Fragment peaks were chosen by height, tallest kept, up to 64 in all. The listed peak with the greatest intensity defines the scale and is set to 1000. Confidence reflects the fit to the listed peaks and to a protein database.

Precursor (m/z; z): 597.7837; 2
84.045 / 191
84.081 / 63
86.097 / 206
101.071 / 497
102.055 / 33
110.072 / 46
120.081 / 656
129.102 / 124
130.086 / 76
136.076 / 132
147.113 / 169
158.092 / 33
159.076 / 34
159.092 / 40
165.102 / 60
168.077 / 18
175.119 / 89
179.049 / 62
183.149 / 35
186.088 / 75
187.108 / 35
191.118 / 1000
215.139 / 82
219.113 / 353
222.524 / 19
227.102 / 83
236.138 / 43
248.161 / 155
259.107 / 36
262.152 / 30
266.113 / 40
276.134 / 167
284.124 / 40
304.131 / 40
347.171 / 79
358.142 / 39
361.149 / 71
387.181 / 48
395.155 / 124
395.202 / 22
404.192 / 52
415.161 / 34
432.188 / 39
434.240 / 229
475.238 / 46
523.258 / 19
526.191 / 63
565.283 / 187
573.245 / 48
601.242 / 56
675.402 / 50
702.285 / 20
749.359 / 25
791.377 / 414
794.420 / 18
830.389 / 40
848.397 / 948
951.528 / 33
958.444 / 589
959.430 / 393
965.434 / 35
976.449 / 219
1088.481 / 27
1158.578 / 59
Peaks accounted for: 147.113 [y1 +K] | 248.161 [y2 +T] | 434.240 [y3 +W] | 565.283 [y4 +M] | 791.377 [y6 +PE] | 848.397 [y7 +G] | 976.449 [y8 +Q] | 219.113 [b2 +AF] | 347.171 [b3 +Q] | 404.192 [b4 +G] | 129.102 [y1-18] | 130.086 [y1-17] | 830.389 [y7-18] | 958.444 [y8-18] | 959.430 [y8-17] | 191.118 [a2] | 158.092 [int(QG-28)] | 186.088 [int(QG)] | 227.102 [int(PE)] | 266.113 [int(GPE-18)] | 276.134 [int(FQ)] | 284.124 [int(GPE)] | 358.142 [int(PEM)] | 415.161 [int(GPEM)] | 84.045 [Imm-E-18] | 84.081 [Imm-K-17] | 101.071 [Imm-Q] | 102.055 [Imm-E] | 120.081 [Imm-F] | 159.092 [Imm-W]
Call: AFQGPEMWTK (99%)
PTMs: none
Formula: C55H79N13O15S
Calculated mass: 1193.5539 Da
Precursor mass error: -0.9 ppm
Intensity explained: 80%
Cleavages seen: 7 of 9
Specificity: one end was not made by the enzyme
Order taken from the database: A1-F2, P5-E6

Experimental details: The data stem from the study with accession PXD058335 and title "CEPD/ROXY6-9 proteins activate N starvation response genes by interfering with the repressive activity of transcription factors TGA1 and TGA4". Organism: Arabidopsis thaliana. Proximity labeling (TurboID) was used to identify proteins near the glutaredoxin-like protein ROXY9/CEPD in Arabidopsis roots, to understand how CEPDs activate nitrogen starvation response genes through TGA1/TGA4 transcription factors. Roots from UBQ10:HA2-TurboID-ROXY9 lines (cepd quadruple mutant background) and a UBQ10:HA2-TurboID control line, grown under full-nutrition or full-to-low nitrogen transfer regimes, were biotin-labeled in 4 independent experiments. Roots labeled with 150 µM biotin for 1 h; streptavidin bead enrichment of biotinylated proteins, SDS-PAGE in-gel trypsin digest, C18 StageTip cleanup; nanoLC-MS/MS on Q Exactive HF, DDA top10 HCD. The sample: strain: Col-0; material: root; treatment: biotin 150 µM, 1 h; extract: streptavidin pull-down of biotinylated proteins. Enzymatic digestion was performed using trypsin. The instrument used was Q Exactive HF. These are deconvoluted peaks, so an ion of higher charge, the precursor included, can appear at its 1+ m/z.